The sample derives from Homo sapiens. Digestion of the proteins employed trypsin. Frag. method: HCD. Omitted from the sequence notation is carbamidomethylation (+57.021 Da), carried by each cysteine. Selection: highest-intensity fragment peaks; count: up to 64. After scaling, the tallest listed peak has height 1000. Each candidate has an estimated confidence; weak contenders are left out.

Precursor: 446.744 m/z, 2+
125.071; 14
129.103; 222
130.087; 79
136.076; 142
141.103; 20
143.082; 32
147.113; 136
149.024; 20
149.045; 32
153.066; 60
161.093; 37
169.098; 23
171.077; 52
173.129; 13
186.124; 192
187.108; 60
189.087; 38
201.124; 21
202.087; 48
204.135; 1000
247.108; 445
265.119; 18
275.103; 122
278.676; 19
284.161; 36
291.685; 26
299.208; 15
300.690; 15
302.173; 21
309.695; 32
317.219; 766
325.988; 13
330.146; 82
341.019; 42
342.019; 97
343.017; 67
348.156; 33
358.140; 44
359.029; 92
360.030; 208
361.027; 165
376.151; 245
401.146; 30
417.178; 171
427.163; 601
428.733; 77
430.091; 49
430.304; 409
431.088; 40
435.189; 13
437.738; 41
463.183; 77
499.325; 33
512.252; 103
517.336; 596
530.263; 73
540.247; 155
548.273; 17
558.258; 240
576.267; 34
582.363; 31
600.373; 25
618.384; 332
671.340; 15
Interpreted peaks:
129.103 → y1-H2O
130.087 → y1-NH3
136.076 → Imm-Y
147.113 → y1
161.093 → TS-CO internal
171.077 → TS-H2O internal
173.129 → SL-CO internal
186.124 → y2-H2O
187.108 → y2-NH3
189.087 → TS internal
201.124 → SL internal
204.135 → y2
247.108 → a2
265.119 → YT internal
275.103 → b2
284.161 → TSL-H2O internal
299.208 → y3-H2O
300.690 → y6-H2O++
302.173 → TSL internal
309.695 → y6++
317.219 → y3
348.156 → a3
358.140 → b3-H2O
376.151 → b3
430.304 → y4
435.189 → a4
437.738 → parent-H2O++
463.183 → b4
499.325 → y5-H2O
517.336 → y5
548.273 → a5
558.258 → b5-H2O
576.267 → b5
600.373 → y6-H2O
618.384 → y6
671.340 → b6-H2O
Best match: (-17.03)-QYTSLLGK
Estimated probability: 0.99
Other contenders: -
Modifications: cyclisation to pyroglutamate on the N-terminus
Elemental formula: C41H65N9O13
Share of listed intensity explained: 70%
Protein match: Diablo IAP-binding mitochondrial protein (DIABLO, Q9NR28)
Residues: 116-123
Organism: Homo sapiens
Neutral mass: 891.473 Da